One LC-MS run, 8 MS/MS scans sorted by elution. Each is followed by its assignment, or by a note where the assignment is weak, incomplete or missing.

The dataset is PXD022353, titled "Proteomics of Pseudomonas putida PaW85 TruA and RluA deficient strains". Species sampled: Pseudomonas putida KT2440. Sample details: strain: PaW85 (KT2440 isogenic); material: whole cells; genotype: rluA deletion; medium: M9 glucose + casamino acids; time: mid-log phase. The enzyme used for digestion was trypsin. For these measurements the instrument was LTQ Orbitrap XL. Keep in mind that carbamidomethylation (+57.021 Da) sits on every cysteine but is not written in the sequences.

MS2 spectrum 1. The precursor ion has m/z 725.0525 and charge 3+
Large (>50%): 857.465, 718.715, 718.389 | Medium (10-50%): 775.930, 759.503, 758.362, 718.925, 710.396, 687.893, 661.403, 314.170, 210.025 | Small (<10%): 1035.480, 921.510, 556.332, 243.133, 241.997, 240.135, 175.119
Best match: EAEKYDNPIPSRELILQR with an M+2 precursor
Estimated confidence: fairly confident
Elemental formula: C95H155N27O31 | Matched intensity: 61% | Stretches of unproven order: E1-E3, D6-N7, P8-I9, P10-Q17
Peak identities:
y1	175.119
int(EL)	243.133
y9++	556.332
y11++	661.403
precursor-H2O+++	718.389
precursor-NH3+++	718.715
y13++	775.930
y14++	857.465
y15++	921.510

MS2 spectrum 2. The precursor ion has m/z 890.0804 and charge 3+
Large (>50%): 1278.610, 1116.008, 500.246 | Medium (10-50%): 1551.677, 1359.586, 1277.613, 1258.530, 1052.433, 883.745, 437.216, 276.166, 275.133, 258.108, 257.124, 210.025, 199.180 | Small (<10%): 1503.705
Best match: EGIHPNYEVVAVTCSCGNKFETR with an M+1 precursor
Estimated confidence: tentative
Peak identities:
y2	276.166
b4	437.216
precursor-H2O+++	883.745
y19++	1116.008
y10	1258.530
y11	1359.586

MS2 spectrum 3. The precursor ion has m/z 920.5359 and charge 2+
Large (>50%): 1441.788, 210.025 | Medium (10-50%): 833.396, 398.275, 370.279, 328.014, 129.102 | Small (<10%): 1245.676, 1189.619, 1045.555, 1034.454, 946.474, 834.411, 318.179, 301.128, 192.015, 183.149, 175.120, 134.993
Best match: KLGVPVTVVIPETTTER with an M+1 precursor
Estimated confidence: fairly confident
Elemental formula: C82H143N21O26 | Matched intensity: 56% | Stretches of unproven order: K1-V4, P5-V6, T7-V8, P11-E16
Peak identities:
y1	175.120
a4	370.279
b4	398.275
y7	833.396
y8	946.474
y9	1045.555
y11	1245.676
y13	1441.788

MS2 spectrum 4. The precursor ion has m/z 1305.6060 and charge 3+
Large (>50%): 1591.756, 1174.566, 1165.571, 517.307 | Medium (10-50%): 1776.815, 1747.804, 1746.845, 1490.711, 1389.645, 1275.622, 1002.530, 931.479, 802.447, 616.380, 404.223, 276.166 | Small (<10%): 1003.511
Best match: FSQYLLDSDKGYETVMQMGQTTNTGDAEGEVLQTR with an M+2 precursor
Estimated confidence: fairly confident
Elemental formula: C165H258N44O62S2 | Matched intensity: 81% | Stretches of unproven order: F1-V15, M16-M18, G19-Q20, G25-D26, G29-E30, T34-R35
Peak identities:
y2	276.166
y3	404.223
y4	517.307
y5	616.380
y7	802.447
y8	931.479
y9	1002.530
y11	1174.566
y12	1275.622
y13	1389.645
y14	1490.711
y15	1591.756
b15	1746.845
y17	1776.815

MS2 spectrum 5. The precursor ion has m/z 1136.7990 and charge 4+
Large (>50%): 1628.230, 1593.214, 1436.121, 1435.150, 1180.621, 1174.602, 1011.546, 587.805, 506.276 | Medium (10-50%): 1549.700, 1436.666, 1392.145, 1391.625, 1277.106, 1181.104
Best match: LAIKEDVNQYIASDLSNDGQEQYWDDEGHLLRELHWNK with an M+2 precursor
Estimated confidence: tentative
Peak identities:
b9++	506.276
b10++	587.805
b9	1011.546
b10	1174.602
y20++	1277.106
y22++	1391.625
y23++	1435.150
y27++	1628.230

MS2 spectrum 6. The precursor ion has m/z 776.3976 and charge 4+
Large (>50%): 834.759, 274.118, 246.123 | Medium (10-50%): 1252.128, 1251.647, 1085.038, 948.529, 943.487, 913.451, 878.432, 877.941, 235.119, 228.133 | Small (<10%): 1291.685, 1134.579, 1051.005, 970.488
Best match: SWLNVPHVTQFDSADITELEAFRVAQK with an M+1 precursor
Estimated confidence: fairly confident
Elemental formula: C140H213N37O43 | Matched intensity: 79% | Stretches of unproven order: S1-W2, L3-V5, P6-H7, T9-Q10, F11-I16, T17-L19, E20-K27
Peak identities:
int(LN)	228.133
int(PH)	235.119
a2	246.123
b2	274.118
y22+++	834.759
y25+++	943.487
y8	948.529
y17++	970.488
y19++	1085.038
y20++	1134.579
y22++	1251.647
y11	1291.685

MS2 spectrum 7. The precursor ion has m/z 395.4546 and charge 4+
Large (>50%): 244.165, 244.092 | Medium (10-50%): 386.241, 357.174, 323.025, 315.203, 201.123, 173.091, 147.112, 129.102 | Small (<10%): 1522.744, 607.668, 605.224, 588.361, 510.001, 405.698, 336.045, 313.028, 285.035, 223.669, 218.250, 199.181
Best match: ATFDSGVWSQLAPAK with an M+1 precursor
Estimated confidence: fairly confident
Elemental formula: C72H108N18O22 | Matched intensity: 21% | Stretches of unproven order: A1-T2, F3-L11, P13-A14
Peak identities:
y1-H2O	129.102
y1	147.112
b2	173.091
y2-NH3	201.123
y3	315.203
y4	386.241

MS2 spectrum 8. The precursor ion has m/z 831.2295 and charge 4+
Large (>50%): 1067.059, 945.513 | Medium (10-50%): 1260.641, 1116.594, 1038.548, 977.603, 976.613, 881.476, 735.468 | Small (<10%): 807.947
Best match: LPALLNLLQLVGWGAFEIIVMRDAASLLGAR with an M+1 precursor
Estimated confidence: tentative
Alternative assignments: LPAILNLLQLVGWGAFEIIVMRDAASLLGAR with an M+1 precursor, tentative
Leucine and isoleucine cannot be told apart here.
Peak identities (first sequence):
b7	735.468
y15++	807.947
y16++	881.476
y18++	945.513
b9	976.613
y19++	1038.548
y20++	1067.059
y21++	1116.594